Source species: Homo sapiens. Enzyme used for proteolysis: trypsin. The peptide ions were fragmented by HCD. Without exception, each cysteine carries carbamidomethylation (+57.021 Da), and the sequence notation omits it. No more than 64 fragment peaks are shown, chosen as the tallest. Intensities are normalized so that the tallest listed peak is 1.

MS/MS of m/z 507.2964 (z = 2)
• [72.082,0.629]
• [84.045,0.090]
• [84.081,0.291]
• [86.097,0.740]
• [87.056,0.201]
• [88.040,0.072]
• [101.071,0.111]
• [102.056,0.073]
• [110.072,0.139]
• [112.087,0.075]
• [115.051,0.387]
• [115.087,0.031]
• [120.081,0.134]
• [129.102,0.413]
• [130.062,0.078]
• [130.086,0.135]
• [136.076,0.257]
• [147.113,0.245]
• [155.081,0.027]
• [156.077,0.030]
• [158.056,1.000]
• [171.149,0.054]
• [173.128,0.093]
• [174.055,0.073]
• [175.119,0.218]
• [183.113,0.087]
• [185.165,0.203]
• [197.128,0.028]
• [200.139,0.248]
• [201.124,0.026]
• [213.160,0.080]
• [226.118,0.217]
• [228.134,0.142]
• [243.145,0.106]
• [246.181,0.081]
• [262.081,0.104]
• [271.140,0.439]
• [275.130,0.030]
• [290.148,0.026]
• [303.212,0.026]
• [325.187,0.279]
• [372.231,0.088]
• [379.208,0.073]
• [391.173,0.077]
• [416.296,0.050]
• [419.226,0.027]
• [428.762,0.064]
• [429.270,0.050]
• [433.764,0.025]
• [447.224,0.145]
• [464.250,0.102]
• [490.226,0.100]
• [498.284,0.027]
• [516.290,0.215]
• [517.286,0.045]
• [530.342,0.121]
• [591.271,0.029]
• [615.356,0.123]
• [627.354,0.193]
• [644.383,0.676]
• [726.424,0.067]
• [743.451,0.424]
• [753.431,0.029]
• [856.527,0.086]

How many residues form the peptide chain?
Its length is 8 residues.

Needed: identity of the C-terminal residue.
Lysine [K].

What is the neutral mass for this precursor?
1012.578 Da = 2 × (m/z − 1.00728).

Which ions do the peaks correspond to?
- 72.082: imm V
- 84.081: imm K-NH3
- 86.097: imm L/I
- 87.056: imm N
- 112.087: imm R-NH3
- 129.102: y1-H2O
- 130.062: a1
- 130.086: y1-NH3
- 147.113: y1
- 158.056: b1
- 185.165: int. LV-CO
- 200.139: int. NL-CO
- 213.160: int. LV
- 228.134: int. NL
- 243.145: a2
- 271.140: b2
- 303.212: y2
- 372.231: y6^2
- 416.296: y3
- 498.284: prec-H2O^2
- 530.342: y4
- 627.354: y5-NH3
- 644.383: y5
- 726.424: y6-NH3
- 743.451: y6
- 856.527: y7

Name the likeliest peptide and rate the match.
{"(carb)-NLVNNLRK": 0.99}

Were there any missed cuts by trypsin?
1, namely after R7.

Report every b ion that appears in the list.
b1 and b2.

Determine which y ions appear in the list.
y1, y2, y3, y4, y5, y6 and y7.